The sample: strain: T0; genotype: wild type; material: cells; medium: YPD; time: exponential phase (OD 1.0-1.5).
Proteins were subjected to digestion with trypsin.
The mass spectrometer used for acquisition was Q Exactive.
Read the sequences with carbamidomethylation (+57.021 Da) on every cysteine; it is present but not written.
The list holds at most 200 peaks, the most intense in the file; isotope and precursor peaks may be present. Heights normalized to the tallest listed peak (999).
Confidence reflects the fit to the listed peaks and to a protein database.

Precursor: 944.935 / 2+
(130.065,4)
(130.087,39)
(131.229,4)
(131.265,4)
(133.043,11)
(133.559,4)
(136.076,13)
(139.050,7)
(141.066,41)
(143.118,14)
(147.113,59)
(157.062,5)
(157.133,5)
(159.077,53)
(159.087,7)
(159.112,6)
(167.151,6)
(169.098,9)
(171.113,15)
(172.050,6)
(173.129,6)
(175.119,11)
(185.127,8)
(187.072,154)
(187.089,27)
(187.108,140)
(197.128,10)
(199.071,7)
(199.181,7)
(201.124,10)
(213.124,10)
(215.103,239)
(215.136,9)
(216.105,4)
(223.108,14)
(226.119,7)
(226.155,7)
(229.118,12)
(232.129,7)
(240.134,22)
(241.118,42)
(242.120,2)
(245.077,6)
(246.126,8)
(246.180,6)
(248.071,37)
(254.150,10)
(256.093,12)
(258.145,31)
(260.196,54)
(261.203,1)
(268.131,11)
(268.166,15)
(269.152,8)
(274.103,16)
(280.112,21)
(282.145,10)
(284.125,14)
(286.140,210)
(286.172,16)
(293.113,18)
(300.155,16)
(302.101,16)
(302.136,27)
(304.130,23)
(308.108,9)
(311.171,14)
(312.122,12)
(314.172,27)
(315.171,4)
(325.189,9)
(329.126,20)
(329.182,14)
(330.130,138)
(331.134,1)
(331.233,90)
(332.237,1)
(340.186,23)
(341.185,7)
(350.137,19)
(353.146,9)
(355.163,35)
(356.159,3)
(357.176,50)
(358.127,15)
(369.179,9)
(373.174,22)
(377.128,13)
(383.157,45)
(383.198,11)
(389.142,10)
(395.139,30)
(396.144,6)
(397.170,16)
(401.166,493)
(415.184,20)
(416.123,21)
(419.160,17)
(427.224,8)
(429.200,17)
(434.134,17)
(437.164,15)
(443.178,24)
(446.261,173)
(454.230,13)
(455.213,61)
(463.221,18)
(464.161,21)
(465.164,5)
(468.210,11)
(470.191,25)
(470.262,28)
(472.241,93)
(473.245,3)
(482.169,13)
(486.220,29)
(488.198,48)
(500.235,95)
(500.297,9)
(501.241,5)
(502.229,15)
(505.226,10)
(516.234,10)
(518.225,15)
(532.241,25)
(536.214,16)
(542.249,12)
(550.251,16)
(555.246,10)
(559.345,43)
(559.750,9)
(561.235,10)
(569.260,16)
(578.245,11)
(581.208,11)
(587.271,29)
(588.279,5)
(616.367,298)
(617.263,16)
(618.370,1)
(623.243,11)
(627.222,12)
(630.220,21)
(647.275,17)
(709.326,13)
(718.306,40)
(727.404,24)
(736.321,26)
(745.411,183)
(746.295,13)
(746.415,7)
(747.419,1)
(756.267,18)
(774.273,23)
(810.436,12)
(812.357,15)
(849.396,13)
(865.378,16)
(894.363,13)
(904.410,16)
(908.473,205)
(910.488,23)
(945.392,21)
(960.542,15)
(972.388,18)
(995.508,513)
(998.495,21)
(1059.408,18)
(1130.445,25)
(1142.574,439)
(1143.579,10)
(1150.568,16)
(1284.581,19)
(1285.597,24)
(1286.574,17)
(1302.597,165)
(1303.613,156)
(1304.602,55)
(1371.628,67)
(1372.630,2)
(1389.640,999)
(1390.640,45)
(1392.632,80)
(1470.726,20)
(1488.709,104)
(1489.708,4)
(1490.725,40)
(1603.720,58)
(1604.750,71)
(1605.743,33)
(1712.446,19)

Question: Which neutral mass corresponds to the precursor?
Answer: M = (m/z − 1.00728) × 2 = 1887.855 Da.

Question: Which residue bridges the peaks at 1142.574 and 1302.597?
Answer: A difference of 160.023 is observed; it matches cysteine (C) with carbamidomethylation, residue mass 160.031.

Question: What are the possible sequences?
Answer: ADVDVSCFSYEGIDAIK
Confidence: very strong

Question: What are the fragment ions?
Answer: 130.09: y1-NH3; 133.04: Imm-C(cam); 136.08: Imm-Y; 143.12: int GI-CO; 147.11: y1; 157.13: int AI-CO; 159.08: a2; 159.11: int VS-CO; 169.10: int VS-H2O; 171.11: int GI; 185.13: int AI; 187.07: b2; 187.11: int VS; 201.12: int ID-CO; 215.10: int DV; 216.11: int DV iso1; 229.12: int ID; 248.07: int SC; 258.15: a3; 260.20: y2; 261.20: y2 iso1; 268.13: b3-H2O; 280.11: int CF-CO; 282.15: int EGI-H2O; 284.13: int DVS-H2O; 286.14: b3; 293.11: int YE; 300.16: int EGI; 302.14: int DVS; 308.11: int CF; 314.17: int VDV; 330.13: int DVD; 331.13: int DVD iso1; 331.23: y3; 332.24: y3 iso1; 350.14: int YEG; 357.18: int GIDA; 373.17: a4; 377.13: int SCF-H2O; 383.16: b4-H2O; 395.14: int SCF; 396.14: int SCF iso1; 401.17: b4; 415.18: int EGID; 429.20: int DVDV; 437.16: int SYEG; 446.26: y4; 463.22: int YEGI; 472.24: a5; 473.25: a5 iso1; 482.17: int SCFS; 500.24: b5; 501.24: b5 iso1; 559.35: y5; 569.26: b6-H2O; 587.27: b6; 588.28: b6 iso1; 616.37: y6; 727.40: y7-H2O; 745.41: y7; 746.42: y7 iso1; 747.42: y7 iso2; 894.36: b8; 908.47: y8; 995.51: y9; 1142.57: y10; 1143.58: y10 iso1; 1302.60: y11; 1371.63: y12-H2O; 1372.63: y12-H2O iso1; 1389.64: y12; 1390.64: y12 iso1; 1488.71: y13; 1489.71: y13 iso1; 1603.72: y14

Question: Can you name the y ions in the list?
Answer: y1, y2, y3, y4, y5, y6, y7, y8, y9, y10, y11, y12, y13 and y14.

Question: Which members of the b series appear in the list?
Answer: b2, b3, b4, b5, b6 and b8.

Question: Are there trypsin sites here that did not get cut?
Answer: None present.

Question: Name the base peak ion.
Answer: m/z 1389.640 is assigned as y12, that is, the last 12 residues (SCFSYEGIDAIK), charge 1+.